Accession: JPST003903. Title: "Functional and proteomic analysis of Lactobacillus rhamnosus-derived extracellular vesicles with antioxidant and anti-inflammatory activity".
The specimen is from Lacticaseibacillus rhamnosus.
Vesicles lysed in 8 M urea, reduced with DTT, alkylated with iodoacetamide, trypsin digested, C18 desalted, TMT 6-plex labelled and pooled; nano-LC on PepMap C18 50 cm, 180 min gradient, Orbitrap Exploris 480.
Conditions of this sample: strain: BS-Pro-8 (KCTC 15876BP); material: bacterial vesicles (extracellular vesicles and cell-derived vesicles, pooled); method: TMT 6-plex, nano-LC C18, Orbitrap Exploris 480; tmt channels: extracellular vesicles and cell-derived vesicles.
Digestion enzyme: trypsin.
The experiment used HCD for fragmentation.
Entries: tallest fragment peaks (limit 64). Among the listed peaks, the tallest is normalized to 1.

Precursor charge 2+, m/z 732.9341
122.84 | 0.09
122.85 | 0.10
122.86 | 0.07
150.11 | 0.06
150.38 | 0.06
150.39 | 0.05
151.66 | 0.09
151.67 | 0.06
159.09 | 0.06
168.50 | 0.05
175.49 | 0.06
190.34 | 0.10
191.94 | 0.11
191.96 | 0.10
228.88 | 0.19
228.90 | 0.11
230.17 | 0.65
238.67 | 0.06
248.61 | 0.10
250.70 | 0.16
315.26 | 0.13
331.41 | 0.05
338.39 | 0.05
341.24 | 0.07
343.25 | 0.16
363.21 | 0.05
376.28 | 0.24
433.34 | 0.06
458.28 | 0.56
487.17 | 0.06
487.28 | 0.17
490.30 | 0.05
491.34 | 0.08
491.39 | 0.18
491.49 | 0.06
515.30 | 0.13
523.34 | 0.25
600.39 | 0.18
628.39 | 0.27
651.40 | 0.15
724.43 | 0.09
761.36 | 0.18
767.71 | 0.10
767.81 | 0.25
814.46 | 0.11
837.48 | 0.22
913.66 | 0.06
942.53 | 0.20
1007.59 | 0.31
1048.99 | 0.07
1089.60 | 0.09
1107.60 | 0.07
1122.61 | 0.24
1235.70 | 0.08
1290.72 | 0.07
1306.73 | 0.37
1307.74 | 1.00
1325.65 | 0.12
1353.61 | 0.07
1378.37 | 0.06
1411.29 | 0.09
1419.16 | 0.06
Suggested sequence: (tmt)-LDGLWQFK(tmt) (99%)
Elemental formula: C65[13C]8H111N13[15N]2O16
Calculated mass: 1463.8542 Da
Intensity explained: 44%
Backbone bonds with an ion: 7 of 7
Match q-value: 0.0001
Protein match: Beta-glucuronidase (uidA, A0A7Y7QF62)
Taxon: Lacticaseibacillus rhamnosus
Stretches of unproven order: none
Interpreted peaks: y(1) at 376.28; y(2) at 523.34; y(3) at 651.40; y(4) at 837.48; y(6) at 1007.59; y(7) at 1122.61; b(1) at 343.25; b(2) at 458.28; b(3) at 515.30; b(4) at 628.39; b(5) at 814.46; b(6) at 942.53; b(7) at 1089.60; a(1) at 315.26; a(4) at 600.39; precursor-NH3^2+ at 724.43; imm(W) at 159.09; tag ion at 230.17